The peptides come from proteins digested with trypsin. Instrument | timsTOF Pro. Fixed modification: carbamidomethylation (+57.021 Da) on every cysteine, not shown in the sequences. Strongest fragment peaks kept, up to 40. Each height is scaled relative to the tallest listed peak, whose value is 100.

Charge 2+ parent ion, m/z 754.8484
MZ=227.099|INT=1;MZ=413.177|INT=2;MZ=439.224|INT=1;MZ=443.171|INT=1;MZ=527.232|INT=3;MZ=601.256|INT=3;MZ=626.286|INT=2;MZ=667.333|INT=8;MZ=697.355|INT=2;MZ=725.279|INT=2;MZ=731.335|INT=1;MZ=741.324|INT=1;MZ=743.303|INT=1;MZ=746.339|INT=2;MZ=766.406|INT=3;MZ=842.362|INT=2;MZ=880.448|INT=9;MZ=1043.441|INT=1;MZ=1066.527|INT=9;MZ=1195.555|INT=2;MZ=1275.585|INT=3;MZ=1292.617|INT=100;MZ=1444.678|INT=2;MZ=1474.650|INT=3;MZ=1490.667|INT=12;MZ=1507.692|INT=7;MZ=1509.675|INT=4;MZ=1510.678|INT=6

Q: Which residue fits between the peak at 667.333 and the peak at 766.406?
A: It works out to 99.073, which fits valine (V) (residue mass 99.068).

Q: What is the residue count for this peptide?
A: Number of residues: 12.

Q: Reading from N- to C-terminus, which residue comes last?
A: The residue is arginine (R).

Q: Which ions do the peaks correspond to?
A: y3 +YTR at 439.224; y5 +DL at 667.333; y6 +V at 766.406; y7 +N at 880.448; y8 +W at 1066.527; y9 +E at 1195.555; y10 +P at 1292.617; b4 at 443.171; b6 +WN at 743.303; b7 +V at 842.362; y10-NH3 at 1275.585; b6-H2O at 725.279; parent-NH3++ at 746.339; internal PE at 227.099; internal PEW at 413.177; internal PEWNV at 626.286

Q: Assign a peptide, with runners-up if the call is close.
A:
1. DTPEWNVDLYTR	very strong, 99%

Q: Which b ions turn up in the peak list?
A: b4, b6 and b7.

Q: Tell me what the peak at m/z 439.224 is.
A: At m/z 439.224: y3, corresponding to the last 3 residues (YTR), charge 1+.

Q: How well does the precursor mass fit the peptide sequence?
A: Expected m/z 754.8544; deviation -8.0 ppm.